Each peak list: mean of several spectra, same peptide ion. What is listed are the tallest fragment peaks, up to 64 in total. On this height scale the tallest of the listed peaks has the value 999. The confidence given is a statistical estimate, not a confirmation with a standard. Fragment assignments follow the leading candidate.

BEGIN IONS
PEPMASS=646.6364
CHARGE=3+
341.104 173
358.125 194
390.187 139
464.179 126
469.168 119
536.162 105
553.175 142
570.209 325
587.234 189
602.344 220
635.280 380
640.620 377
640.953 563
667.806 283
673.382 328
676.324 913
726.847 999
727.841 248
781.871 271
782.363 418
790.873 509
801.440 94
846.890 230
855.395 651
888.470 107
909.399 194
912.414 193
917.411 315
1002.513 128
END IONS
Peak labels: y4 390.19; y6 +LV 602.34; y7 +A 673.38; y8 +Q 801.44; y9 +S 888.47; y10 +N 1002.51; y13^2 +PDH 676.32; y14^2 +T 726.85; y15^2 +Q 790.87; y16^2 +E 855.40; y17^2 +N 912.41; b3 +NNE 358.13; b5 +QT 587.23; y13-17^2 667.81; y15-18^2 781.87; y15-17^2 782.36; y16-17^2 846.89; b3-17 341.10; b4-17 469.17; b5-17 570.21; precursor-18^3 640.62; precursor-17^3 640.95; PDHN internal 464.18
Candidates, best first:
- NNEQTPDHNSQALVDGAK	0.99
Mods: none; Molecular formula: C78H124N26O32; Calculated mass: 1936.8875 Da; Cleavages seen: 11 of 17

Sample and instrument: Taxonomy: Zea mays. Fragmentation technique: CID.